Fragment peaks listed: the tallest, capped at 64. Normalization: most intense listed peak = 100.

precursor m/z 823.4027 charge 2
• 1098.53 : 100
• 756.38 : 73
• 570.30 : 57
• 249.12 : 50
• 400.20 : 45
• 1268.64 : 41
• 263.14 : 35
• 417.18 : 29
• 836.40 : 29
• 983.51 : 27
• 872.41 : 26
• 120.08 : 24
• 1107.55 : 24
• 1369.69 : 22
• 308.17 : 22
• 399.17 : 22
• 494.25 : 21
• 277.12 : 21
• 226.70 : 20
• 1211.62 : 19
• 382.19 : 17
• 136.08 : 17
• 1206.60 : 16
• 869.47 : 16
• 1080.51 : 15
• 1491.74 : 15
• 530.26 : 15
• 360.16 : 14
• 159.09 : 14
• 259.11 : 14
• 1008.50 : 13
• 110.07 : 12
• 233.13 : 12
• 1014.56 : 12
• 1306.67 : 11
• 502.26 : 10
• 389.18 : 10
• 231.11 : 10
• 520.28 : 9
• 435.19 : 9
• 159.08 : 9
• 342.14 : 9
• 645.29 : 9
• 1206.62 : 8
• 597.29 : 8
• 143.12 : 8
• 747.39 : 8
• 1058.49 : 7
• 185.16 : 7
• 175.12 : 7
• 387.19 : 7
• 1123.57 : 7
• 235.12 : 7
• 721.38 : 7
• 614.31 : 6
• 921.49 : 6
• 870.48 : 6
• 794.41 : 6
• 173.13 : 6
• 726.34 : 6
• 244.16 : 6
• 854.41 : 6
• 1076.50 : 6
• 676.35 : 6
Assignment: EFTGIDNLWGIHPF
Probability: 99%
Next best: -
Modified residues: none
Chemical formula: C79H108N18O21
Precursor mass error: -1.7 ppm
Explained intensity: 68%
Bond coverage: 10 of 13
From protein: Midasin (MDN1, Q9NU22)
Protein positions: 1696-1709
Termini: one end was not made by the enzyme
Residues whose order the peaks leave open: E1-F2, G10-I11, P13-F14
Peak labels: 110.07 [Imm-H]; 120.08 [Imm-F]; 159.08 [internal-TG]; 159.09 [Imm-W]; 235.12 [internal-HP]; 249.12 [a2]; 259.11 [b2-H2O]; 263.14 [y2]; 277.12 [b2]; 308.17 [internal-GIH]; 360.16 [b3-H2O]; 382.19 [y3-H2O]; 387.19 [internal-TGID]; 400.20 [y3]; 417.18 [b4-H2O]; 435.19 [b4]; 494.25 [internal-WGIH]; 530.26 [b5-H2O]; 570.30 [y5]; 645.29 [b6-H2O]; 756.38 [y6]; 869.47 [y7]; 872.41 [b8-H2O]; 983.51 [y8]; 1058.49 [b9-H2O]; 1076.50 [b9]; 1098.53 [y9]; 1211.62 [y10]; 1268.64 [y11]; 1369.69 [y12]

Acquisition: Derived from Homo sapiens. The enzyme used for digestion was trypsin. The experiment used Orbitrap Exploris 480 as its mass spectrometer. Note that fragments of known charge are reported as if singly charged.